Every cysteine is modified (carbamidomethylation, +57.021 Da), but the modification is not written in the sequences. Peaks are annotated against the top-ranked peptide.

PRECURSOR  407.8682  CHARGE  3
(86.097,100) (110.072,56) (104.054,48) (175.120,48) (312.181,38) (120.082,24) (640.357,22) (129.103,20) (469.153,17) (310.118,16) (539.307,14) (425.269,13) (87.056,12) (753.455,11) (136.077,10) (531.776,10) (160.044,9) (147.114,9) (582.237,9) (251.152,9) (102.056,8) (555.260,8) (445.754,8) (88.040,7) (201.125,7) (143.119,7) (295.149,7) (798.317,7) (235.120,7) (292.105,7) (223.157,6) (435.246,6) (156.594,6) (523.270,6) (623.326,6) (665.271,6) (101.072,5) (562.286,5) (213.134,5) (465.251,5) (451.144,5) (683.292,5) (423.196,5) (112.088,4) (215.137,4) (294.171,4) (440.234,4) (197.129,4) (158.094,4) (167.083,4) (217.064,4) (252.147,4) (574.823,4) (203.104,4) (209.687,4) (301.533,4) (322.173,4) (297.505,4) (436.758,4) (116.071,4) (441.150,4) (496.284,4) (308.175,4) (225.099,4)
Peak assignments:
y1	175.120
y2	312.181
y2++	156.594
y3	425.269
y3++	213.134
y4	539.307
y5	640.357
y7++	445.754
y7+++	297.505
y9++	531.776
b1	160.044
b2	217.064
b4	469.153
b5	582.237
b6	683.292
y1-NH3	158.094
y2-H2O	294.171
y2-NH3	295.149
y5-NH3	623.326
y9-NH3++	523.270
b4-H2O	451.144
b6-H2O	665.271
HL-CO internal	223.157
HL internal	251.152
GDH internal	310.118
imm(L/I)	86.097
imm(N)	87.056
imm(D)	88.040
imm(M)	104.054
imm(H)	110.072
imm(R-NH3)	112.088
Interpretation: (fo)-MGDHLTNLHR
Confidence: 0.90
Close rivals: n/a
PTMs: formylation on the N-terminus; Molecular formula: C50H80N18O16S; Monoisotopic mass: 1220.5720 Da; Error: +8.8 ppm; Explained intensity: 71%; Backbone bonds with an ion: 9 of 9; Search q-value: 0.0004; Protein match: Ferritin light chain (FTL, P02792); Species: Homo sapiens; Residues the ladder does not order: none

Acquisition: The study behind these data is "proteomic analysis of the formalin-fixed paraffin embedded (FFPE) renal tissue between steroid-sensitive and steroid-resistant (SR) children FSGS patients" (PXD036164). Taxon: Homo sapiens. Sample conditions: material: kidney biopsy, formalin-fixed paraffin-embedded; clinical group: focal segmental glomerulosclerosis (children). Protease: trypsin. Instrument: Q Exactive HF; fragmentation: HCD.